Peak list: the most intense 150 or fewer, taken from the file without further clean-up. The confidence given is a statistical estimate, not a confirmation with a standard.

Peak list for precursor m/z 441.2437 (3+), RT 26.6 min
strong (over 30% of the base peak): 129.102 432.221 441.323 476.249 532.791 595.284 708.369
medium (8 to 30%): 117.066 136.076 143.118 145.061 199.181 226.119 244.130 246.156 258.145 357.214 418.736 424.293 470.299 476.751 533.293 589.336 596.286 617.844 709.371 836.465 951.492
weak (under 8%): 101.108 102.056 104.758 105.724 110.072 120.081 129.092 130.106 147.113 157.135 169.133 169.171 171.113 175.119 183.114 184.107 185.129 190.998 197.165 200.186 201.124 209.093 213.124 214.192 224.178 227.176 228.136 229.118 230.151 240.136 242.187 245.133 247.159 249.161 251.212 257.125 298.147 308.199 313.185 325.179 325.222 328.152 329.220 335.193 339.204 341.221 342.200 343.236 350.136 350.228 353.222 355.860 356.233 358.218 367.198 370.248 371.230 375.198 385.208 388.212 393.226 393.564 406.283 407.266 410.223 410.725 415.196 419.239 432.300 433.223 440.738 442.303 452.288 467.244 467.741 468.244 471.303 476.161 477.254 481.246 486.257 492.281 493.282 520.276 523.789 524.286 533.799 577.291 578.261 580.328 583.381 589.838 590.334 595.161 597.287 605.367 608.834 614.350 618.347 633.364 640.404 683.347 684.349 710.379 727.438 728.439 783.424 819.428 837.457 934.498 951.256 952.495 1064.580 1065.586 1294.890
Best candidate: SGIIDKIYGEAR, 99%
Mods: none | Calculated mass: 1320.7038 Da | Precursor error: +4.2 ppm | Bond coverage: 11 of 11 | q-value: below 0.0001 | From protein: Protein pelota homolog (pelA, Q6M133) | Residues: 241-252 | Organism: Methanococcus maripaludis | Measured neutral mass: 1320.709 Da | Residues the ladder does not order: none
Assignments:
175.119,y1
246.156,y2
375.198,y3
432.221,y4
595.284,y5
298.147,y5^2
708.369,y6
836.465,y7
418.736,y7^2
951.492,y8
476.249,y8^2
1064.580,y9
532.791,y9^2
589.336,y10^2
393.226,y10^3
617.844,y11^2
145.061,b2
258.145,b3
371.230,b4
486.257,b5
614.350,b6
727.438,b7
415.196,y4-17
578.261,y5-17
410.223,y7-17^2
467.244,y8-18^2
523.789,y9-18^2
580.328,y10-18^2
608.834,y11-18^2
240.136,b3-18
353.222,b4-18
117.066,a2
230.151,a3
343.236,a4
143.118,int GI-28
171.113,int GI
199.181,int II-28
201.124,int ID-28
214.192,int KI-28
227.176,int II
229.118,int ID
242.187,int KI
244.130,int DK
342.200,int IID
350.136,int YGE
357.214,int IDK
470.299,int IIDK
520.276,int DKIY
101.108,immonium K
102.056,immonium E
136.076,immonium Y
200.186,int II-28 M+1
245.133,int DK M+1
247.159,y2 M+1
358.218,int IDK M+1
393.564,y10^3 M+1
410.725,y7-17^2 M+1
419.239,y7^2 M+1
433.223,y4 M+1
467.741,y8-18^2 M+1
468.244,y8-18^2 M+2
471.303,int IIDK M+1
476.751,y8^2 M+1
477.254,y8^2 M+2
524.286,y9-18^2 M+1
533.293,y9^2 M+1
533.799,y9^2 M+2
589.838,y10^2 M+1
596.286,y5 M+1
597.287,y5 M+2
618.347,y11^2 M+1
709.371,y6 M+1
710.379,y6 M+2
728.439,b7 M+1
952.495,y8 M+1
1065.586,y9 M+1

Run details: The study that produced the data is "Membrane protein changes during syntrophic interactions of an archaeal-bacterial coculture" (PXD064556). Species listed for the study: Nitratidesulfovibrio vulgaris str. Hildenborough and Methanococcus maripaludis S2. Recorded for this sample: treatment: monoculture; material: whole cells; medium: CCMA medium, anaerobic, 37 °C; time: stationary phase. The peptides come from proteins digested with trypsin. Instrument: Orbitrap Exploris 480, HCD.